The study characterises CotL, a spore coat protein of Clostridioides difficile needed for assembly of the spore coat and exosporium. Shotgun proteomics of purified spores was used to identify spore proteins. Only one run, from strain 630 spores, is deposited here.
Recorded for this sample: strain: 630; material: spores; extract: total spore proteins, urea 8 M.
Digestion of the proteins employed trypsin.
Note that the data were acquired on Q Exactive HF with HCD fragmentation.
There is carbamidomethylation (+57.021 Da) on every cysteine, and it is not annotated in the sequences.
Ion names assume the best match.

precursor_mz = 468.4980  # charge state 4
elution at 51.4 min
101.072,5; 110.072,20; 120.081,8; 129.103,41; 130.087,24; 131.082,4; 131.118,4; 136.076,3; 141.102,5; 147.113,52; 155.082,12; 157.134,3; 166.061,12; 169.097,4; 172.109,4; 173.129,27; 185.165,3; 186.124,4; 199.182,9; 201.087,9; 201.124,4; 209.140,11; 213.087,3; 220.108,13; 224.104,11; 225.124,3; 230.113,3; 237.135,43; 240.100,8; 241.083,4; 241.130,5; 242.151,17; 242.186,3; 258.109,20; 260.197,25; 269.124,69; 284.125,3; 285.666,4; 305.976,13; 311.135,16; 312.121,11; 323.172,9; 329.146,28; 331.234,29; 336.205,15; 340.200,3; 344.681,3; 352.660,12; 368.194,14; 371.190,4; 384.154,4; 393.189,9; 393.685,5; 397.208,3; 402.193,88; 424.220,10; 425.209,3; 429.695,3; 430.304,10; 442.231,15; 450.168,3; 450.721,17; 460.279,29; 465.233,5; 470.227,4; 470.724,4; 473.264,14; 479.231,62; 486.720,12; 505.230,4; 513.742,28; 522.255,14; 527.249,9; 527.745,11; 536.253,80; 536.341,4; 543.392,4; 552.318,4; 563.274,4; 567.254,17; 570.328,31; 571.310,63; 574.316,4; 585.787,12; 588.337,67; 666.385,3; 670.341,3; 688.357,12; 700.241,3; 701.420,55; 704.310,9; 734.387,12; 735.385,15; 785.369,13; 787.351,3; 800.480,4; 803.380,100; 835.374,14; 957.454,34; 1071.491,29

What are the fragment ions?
{"immonium Q": 101.07, "immonium H": 110.07, "y1-H2O": 129.10, "y1-NH3": 130.09, "y1": 147.11, "int(PG)": 155.08, "int(EA)": 201.09, "a2": 209.14, "int(DP)": 213.09, "int(QE-CO)": 230.11, "b2": 237.14, "int(QE-H2O)": 240.10, "int(LQ)": 242.15, "y2-H2O": 242.19, "int(QE)": 258.11, "y2": 260.20, "int(PGN)": 269.12, "y5-H2O(2+)": 285.67, "int(QEA-H2O)": 311.14, "int(QEA)": 329.15, "y3": 331.23, "b3": 336.21, "b6(2+)": 344.68, "int(PGNV)": 368.19, "int(LQE)": 371.19, "int(NDPG)": 384.15, "b7-H2O(2+)": 393.19, "b7-NH3(2+)": 393.69, "b7(2+)": 402.19, "int(LQEA)": 442.23, "b8(2+)": 450.72, "y4": 460.28, "b9-H2O(2+)": 470.23, "b9-H2O(2+) iso1": 470.72, "b4": 473.26, "b9(2+)": 479.23, "b10-H2O(2+)": 527.25, "b10-NH3(2+)": 527.75, "b10(2+)": 536.25, "y5-H2O": 570.33, "y5-NH3": 571.31, "b5": 574.32, "b11(2+)": 585.79, "y5": 588.34, "b6-H2O": 670.34, "b6": 688.36, "y6": 701.42, "b7-H2O": 785.37, "b7": 803.38, "b9": 957.45, "b10": 1071.49}

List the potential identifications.
VHVHTNDPGNVLQEALK [99%]

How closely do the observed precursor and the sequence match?
By calculation the m/z is 468.4997, which means an error of -3.6 ppm.